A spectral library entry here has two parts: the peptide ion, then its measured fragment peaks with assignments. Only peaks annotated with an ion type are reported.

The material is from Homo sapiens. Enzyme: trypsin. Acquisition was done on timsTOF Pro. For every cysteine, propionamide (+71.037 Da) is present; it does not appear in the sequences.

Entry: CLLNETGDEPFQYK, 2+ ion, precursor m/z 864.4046
682.359   100 (y5), 644.309   93 (b5), 401.224   83 (b3)
1084.497   80 (y9), 983.455   74 (y8), 811.402   60 (y6)
260.145   59 (a2), 288.138   57 (b2), 745.357   54 (b6)
855.894   50 (precursor-NH3²⁺), 310.175   48 (y2), 1440.664   41 (y12)
515.258   35 (b4), 585.302   28 (y4), 1327.570   27 (y11)
1213.546   27 (y10), 357.180   26 (int(LNE)), 1046.455   25 (b9)
438.235   20 (y3), 1029.425   18 (b9-NH3), 487.273   15 (a4)
926.409   13 (y7)
Confidence: 99%

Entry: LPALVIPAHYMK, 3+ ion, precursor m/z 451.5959
746.366   100 (y6), 441.220   40 (y3), 494.333   39 (b5)
282.183   34 (b3), 958.527   21 (y8), 600.259   17 (int(PAHYM))
306.158   13 (int(PAH)), 373.688   10 (y6²⁺), 395.267   9 (b4)
649.311   9 (y5), 1071.596   8 (y9), 859.464   8 (y7)
Confidence: 99%

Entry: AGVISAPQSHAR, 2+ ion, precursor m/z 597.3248
853.426   100 (y8), 695.357   97 (y6), 766.396   41 (y7)
966.512   22 (y9), 793.418   11 (b9-H2O), 341.220   10 (b4)
835.422   5 (y8-H2O), 481.275   5 (b6-H2O), 474.762   4 (y9-H2O²⁺)
348.179   3 (y6²⁺), 428.256   3 (b5), 561.798   3 (y11²⁺)
383.216   3 (y3), 366.184   3 (y3-NH3), 313.226   2 (a4)
678.332   2 (y6-NH3), 453.218   2 (y4-NH3)
Confidence: 99%

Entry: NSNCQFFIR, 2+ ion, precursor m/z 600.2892
582.340   100 (y4), 435.271   60 (y3), 998.483   56 (y7)
710.396   56 (y5), 884.444   47 (y6), 693.373   34 (y5-NH3)
490.170   22 (b4), 867.418   19 (y6-NH3), 288.208   11 (y2)
1085.507   11 (y8), 202.083   8 (b2), 298.114   8 (b3-H2O)
Confidence: 99%

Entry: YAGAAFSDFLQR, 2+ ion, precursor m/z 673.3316
912.456   100 (y7), 765.385   98 (y6), 1111.556   82 (y10)
983.492   72 (y8), 292.129   49 (b3), 563.331   48 (y4)
678.356   48 (y5), 1182.582   28 (y11), 1054.535   16 (y9)
363.170   12 (b4), 303.175   12 (y2), 406.209   11 (a5)
286.151   10 (y2-NH3), 335.171   8 (a4), 434.207   8 (b5)
Confidence: 99%